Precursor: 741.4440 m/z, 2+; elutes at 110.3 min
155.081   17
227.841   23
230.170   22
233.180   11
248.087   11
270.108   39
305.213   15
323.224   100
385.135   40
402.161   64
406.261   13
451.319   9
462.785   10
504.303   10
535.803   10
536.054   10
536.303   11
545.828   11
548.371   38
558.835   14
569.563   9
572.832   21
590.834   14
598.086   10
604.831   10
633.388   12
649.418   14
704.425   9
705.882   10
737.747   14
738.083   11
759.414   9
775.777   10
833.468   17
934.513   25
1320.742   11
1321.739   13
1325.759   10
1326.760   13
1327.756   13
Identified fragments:
305.213,whole tag
406.261,b1
451.319,y1
548.371,y2
633.388,b3
649.418,y3
704.425,b4
833.468,b5
934.513,b6
Peptide call: [+304.2071]-TLNAETPK[+304.2071], 99%
Modifications: a TMTpro tag on the N-terminus and a TMTpro tag on K8
Calculated monoisotopic mass: 1480.8746 Da
Mass error: -0.8 ppm
Backbone bonds with an ion: 6 of 7
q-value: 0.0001
Organism: Homo sapiens
Order not shown by the fragments: L2-N3

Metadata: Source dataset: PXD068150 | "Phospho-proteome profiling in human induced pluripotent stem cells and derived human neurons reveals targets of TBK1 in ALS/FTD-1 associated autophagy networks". Organism(s): Homo sapiens. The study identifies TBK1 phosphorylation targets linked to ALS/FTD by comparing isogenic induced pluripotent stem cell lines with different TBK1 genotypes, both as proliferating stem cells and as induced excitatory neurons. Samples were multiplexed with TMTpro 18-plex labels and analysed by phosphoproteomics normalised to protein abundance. Conditions of this sample: method: TMTpro 18-plex, Orbitrap HCD MS2. The sample was digested using trypsin. Fragmented using HCD.